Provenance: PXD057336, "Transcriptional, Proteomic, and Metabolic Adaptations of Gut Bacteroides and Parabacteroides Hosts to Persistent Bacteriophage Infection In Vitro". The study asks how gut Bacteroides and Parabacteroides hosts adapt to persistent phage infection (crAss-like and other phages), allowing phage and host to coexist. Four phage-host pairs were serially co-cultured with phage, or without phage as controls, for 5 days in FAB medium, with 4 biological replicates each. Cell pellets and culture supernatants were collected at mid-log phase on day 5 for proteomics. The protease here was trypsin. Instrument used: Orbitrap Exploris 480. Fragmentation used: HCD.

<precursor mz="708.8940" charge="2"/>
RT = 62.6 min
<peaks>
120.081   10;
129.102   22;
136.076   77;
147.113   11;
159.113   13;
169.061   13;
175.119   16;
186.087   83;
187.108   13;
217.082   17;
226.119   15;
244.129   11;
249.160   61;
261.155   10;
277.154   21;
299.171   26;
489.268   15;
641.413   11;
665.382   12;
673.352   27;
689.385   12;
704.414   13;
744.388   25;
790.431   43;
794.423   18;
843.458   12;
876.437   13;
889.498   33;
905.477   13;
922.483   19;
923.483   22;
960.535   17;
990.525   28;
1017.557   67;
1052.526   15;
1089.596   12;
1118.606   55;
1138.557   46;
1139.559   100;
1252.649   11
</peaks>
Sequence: ANLTGAVTTVDLNK
Posterior probability: 90%
PTMs: none; Monoisotopic mass: 1415.7620 Da; Bonds covered: 10 of 13; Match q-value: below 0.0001; Order taken from the database: A1-N2, T9-V10, D11-L12
Fragment ions:
- 186.087: b2
- 1017.557: y10
- 1118.606: y11
- 790.431: y7
- 889.498: y8
- 299.171: b3
- 129.102: y1-18
- 960.535: y9
- 489.268: y4
- 169.061: b2-17
- 689.385: y6
- 244.129: y2-17
- 147.113: y1
- 1252.649: b13-18
- 261.155: y2
Probably mixed in: VSGMAAEGGNYVFVAPDKEGK, 3+, precursor 709.35. Ions: b2 187.108, y6 673.352, y7 744.388, y8 843.458, y9 990.525, y10 1089.596